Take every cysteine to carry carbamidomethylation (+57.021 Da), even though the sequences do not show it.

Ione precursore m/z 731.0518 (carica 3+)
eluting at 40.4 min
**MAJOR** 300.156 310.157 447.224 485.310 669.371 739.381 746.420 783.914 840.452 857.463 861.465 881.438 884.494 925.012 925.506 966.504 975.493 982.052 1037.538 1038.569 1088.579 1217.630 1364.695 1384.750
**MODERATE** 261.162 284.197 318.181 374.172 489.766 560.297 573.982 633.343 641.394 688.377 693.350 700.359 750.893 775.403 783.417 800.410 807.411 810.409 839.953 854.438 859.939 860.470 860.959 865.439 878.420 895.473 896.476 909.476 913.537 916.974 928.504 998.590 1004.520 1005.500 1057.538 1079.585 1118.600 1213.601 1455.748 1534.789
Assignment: IADLFASFLGVEDRPIQAASA
Probability: 90%
Mods: none
Chemical formula: C99H155N25O31
Share of listed intensity explained: 18%
Bond coverage: 7 of 20
Observed mass: 2190.134 Da
Assignments:
y5: 447.224
y6: 560.297
y10: 1057.538
y12: 1213.601
b3: 300.156
b8: 865.439
b14: 1534.789
y14-H2O: 1455.748
y17-NH3²⁺: 881.438
b7-H2O: 700.359
b15-H2O²⁺: 807.411

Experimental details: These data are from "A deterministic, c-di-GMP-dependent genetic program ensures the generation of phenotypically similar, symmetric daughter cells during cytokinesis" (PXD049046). Species of origin: Myxococcus xanthus. Recorded for this sample: material: cells; treatment: biotin 100 µM and cephalexin 35 µg/ml; time: 4 h; medium: 1% CTT liquid medium; extract: streptavidin enrichment of biotinylated proteins, on-bead tryptic digest. Enzyme: trypsin. Data were collected with HCD fragmentation on Orbitrap Exploris 480.